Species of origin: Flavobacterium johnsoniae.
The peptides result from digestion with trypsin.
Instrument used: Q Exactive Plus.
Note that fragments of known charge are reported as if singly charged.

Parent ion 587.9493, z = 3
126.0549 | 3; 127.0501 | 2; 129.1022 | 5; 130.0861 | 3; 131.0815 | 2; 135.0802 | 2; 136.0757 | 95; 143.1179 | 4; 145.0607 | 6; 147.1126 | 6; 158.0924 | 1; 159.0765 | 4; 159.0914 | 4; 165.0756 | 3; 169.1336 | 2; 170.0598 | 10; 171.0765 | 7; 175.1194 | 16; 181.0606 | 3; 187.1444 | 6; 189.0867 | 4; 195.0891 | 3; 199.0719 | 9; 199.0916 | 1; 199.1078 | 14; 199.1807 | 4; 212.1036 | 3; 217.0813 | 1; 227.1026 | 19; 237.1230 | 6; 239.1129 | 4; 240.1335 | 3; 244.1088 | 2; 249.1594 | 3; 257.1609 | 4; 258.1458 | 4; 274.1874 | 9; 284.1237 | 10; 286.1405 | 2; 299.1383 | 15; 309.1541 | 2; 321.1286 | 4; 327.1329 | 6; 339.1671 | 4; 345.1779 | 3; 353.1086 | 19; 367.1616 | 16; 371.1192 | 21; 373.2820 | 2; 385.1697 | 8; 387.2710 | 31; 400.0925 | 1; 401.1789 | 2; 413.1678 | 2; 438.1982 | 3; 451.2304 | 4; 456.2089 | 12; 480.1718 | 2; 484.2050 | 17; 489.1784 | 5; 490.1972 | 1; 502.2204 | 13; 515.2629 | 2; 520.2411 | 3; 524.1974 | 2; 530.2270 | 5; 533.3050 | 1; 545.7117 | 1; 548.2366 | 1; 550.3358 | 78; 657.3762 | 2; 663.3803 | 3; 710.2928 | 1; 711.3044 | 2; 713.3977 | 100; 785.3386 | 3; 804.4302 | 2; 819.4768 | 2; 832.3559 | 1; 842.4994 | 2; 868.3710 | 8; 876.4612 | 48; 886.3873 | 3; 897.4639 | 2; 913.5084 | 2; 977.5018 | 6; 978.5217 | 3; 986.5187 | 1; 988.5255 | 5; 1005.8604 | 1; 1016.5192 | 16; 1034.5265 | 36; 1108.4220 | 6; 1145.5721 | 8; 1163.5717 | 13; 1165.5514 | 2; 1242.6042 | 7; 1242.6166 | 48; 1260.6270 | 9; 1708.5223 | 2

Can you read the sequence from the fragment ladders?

The precursor has m/z 587.9493 and charge 3+, which gives a neutral mass of 1760.826 Da.

From a start of water plus a proton (19.018), the y ions read from the C-terminal end:
y1 175.1194: +156.1016 = R
y2 274.1874: +99.0680 = V
y3 387.2710: +113.0836 = L/I
y4 550.3358: +163.0648 = Y
y5 713.3977: +163.0619 = Y
y6 876.4612: +163.0635 = Y
y7 977.5018: +101.0406 = T
y8 1034.5265: +57.0247 = G
y9 1163.5717: +129.0452 = E
y10 1260.6270: +97.0553 = P
Mass difference, last y ion to MH+: 501.21 = a gap that this step does not resolve

b ladder (N-terminus first), start = proton (1.007):
b2 217.0813: +216.0740 = a gap that fits D + T, or E + S (order open)
b? 502.2204: +285.1391 = a gap that fits E + R, or V + W (order open)
b? 785.3386: +283.1182 = a gap that fits P + W (order open)
b? 886.3873: +101.0487 = T

Partial sequence: (216.0740 Da)(285.1391 Da)PEGTYYYLVR. Any L could be I.

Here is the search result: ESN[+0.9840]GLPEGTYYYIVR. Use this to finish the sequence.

ES accounts for the 216.0740 gap (calc. 216.075).
N[+0.9840]GL accounts for the 285.1391 gap (calc. 285.132).
The whole peptide comes to 1760.826 Da, against 1760.826 measured.

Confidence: near certain
Interpreted peaks:
int GT-CO	131.0815
imm(Y)	136.0757
y1-NH3	158.0924
int GT	159.0765
y1	175.1194
a2	189.0867
b2-H2O	199.0719
int PE-CO	199.1078
b2	217.0813
int PE	227.1026
y2-NH3	257.1609
y2	274.1874
int PEG	284.1237
int N[+0.9840]GL	286.1405
int YY-CO	299.1383
int YY	327.1329
b4-H2O	371.1192
int PEGT	385.1697
y3	387.2710
b5-H2O	484.2050
int YYY	490.1972
b5	502.2204
y4-NH3	533.3050
int PEGTY	548.2366
y4	550.3358
b7-H2O	710.2928
y5	713.3977
b8	785.3386
b9-H2O	868.3710
y6	876.4612
b9	886.3873
y7	977.5018
y8-H2O	1016.5192
y8	1034.5265
y9-H2O	1145.5721
y9	1163.5717
y10-H2O	1242.6166
y10	1260.6270